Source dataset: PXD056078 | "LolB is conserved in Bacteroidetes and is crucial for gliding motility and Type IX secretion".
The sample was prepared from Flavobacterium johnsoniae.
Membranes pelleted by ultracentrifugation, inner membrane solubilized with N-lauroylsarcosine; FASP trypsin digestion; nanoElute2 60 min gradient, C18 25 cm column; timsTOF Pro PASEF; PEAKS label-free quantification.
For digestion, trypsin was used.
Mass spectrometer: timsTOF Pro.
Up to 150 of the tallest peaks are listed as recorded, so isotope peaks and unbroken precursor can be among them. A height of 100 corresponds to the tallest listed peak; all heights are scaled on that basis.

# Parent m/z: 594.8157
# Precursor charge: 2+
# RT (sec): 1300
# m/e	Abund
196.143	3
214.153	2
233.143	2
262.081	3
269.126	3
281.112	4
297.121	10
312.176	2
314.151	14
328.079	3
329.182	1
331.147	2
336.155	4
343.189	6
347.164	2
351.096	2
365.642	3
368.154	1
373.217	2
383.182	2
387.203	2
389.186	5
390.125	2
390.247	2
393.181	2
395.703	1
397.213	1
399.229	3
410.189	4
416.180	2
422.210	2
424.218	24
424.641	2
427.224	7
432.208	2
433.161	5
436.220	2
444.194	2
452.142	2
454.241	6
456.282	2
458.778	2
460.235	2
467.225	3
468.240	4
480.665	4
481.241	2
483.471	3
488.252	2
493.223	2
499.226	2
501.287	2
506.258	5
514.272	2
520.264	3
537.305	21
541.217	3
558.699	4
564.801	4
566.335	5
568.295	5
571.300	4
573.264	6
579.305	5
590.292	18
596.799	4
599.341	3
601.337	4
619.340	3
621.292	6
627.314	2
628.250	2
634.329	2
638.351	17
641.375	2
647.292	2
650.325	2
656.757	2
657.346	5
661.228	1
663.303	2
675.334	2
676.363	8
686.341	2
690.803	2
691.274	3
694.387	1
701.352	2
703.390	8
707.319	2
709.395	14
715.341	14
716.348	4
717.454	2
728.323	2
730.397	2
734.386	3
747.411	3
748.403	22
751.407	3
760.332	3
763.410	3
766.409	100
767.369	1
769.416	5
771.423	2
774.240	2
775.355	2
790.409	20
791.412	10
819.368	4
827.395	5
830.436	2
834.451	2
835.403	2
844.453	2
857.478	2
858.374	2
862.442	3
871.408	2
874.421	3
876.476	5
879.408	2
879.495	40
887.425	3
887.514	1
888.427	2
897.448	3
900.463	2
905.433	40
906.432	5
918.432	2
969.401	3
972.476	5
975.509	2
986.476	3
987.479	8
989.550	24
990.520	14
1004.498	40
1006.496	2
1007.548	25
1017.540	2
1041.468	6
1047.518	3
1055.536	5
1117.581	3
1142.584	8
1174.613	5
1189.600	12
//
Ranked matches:
* AIVDSLSNQNK, confident, 99%
Modifications: none; Elemental formula: C49H85N15O19; Theoretical neutral mass: 1187.6146 Da; Share of listed intensity explained: 20%; Protein match: UDP-N-acetylmuramoyl-tripeptide--D-alanyl-D-alanine ligase (murF, Q8KRM7); Organism: Flavobacterium johnsoniae; Precursor neutral mass: 1187.617 Da; Stretches of unproven order: S5-L6, S7-K11
Identified fragments: y5 at 590.292; y7 at 790.409; y7++ at 395.703; y8 at 905.433; y9 at 1004.498; y10 at 1117.581; b4 at 399.229; b6 at 599.341; y5-NH3 at 573.264; y6-NH3 at 686.341; y6-H2O++ at 343.189; y8-H2O at 887.425; y9-H2O at 986.476; y9-NH3 at 987.479; b5-H2O at 468.240; y7 isotope at 791.412; y8-H2O isotope at 888.427; y8 isotope at 906.432